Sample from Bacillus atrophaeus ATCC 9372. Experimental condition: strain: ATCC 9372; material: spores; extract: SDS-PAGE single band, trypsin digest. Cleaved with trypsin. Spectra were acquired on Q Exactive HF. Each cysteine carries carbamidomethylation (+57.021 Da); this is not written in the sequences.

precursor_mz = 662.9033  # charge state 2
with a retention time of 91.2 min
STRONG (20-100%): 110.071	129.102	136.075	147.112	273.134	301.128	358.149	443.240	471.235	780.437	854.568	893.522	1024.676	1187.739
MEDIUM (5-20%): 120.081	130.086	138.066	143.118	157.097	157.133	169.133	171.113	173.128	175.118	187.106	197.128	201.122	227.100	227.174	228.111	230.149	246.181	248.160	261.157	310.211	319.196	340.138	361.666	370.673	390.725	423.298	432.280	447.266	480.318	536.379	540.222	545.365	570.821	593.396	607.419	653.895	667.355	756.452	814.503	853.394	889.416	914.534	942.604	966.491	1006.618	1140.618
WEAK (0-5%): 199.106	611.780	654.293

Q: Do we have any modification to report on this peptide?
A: The answer is no.

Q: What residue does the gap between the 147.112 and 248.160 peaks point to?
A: Peak-to-peak difference 101.048; matches threonine (T), residue mass 101.048.

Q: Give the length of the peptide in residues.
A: A total of 12 residues.

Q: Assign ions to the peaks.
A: y1 (147.11) | y2 (248.16) | y3 (319.20) | y4 (432.28) | y5 (545.37) | y8 (854.57) | y10 (1024.68) | y11 (1187.74) | b2 (301.13) | b3 (358.15) | b4 (471.24) | b6 (667.36) | b7 (780.44) | b7++ (390.73) | b8 (893.52) | b8++ (447.27) | y1-H2O (129.10) | y1-NH3 (130.09) | y2-H2O (230.15) | b3-H2O (340.14) | a2 (273.13) | a4 (443.24) | precursor-H2O++ (653.90) | internal GI-CO (143.12) | internal PV-CO (169.13) | internal GI (171.11) | internal PV (197.13) | internal II (227.17) | internal IPV (310.21) | internal IPVI (423.30) | internal PVIII (536.38) | internal PVIIIA (607.42) | Imm-H (110.07) | Imm-Y (136.08)

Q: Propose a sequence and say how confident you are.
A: HYGIPVIIIATK - confident, 99%